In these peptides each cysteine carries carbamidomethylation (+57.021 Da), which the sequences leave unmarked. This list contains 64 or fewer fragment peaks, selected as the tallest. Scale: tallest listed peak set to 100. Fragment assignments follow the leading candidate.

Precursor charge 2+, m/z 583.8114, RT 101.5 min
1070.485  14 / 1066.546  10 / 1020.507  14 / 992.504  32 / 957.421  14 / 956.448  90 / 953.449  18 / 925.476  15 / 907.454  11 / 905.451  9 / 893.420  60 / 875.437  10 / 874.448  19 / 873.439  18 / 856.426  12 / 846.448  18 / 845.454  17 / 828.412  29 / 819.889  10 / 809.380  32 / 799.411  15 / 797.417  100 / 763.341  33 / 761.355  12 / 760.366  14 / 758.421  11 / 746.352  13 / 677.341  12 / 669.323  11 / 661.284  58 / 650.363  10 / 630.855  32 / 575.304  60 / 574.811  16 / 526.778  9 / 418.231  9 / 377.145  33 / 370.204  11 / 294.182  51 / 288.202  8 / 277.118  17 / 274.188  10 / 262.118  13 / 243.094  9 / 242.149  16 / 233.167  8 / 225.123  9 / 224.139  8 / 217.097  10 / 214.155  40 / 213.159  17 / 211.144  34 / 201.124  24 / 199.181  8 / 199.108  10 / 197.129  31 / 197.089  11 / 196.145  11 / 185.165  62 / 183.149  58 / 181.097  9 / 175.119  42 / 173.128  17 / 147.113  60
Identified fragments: 147.113 [y1], 294.182 [y2], 797.417 [y7], 925.476 [y8], 242.149 [b2], 370.204 [b3], 661.284 [b6], 760.366 [b7], 873.439 [b8], 1020.507 [b9], 907.454 [y8-H2O], 224.139 [b2-H2O], 225.123 [b2-NH3], 856.426 [b8-NH3], 214.155 [a2], 574.811 [precursor-H2O 2+], 575.304 [precursor-NH3 2+], 874.448 [b8 isotope]
ID: QLQPGDVLFK plus a sodium ion in place of a proton (+21.982 Da), site not determined
How sure: 0.90
Taxon: Bdellovibrio bacteriovorus | Measured neutral mass: 1165.608 Da

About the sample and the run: Conditions of this sample: organism: Bdellovibrio bacteriovorus; material: cells; extract: whole cell extract; method: Q Exactive, HCD, 120 min gradient. Digestion of the proteins employed trypsin. Fragment ions were generated by HCD.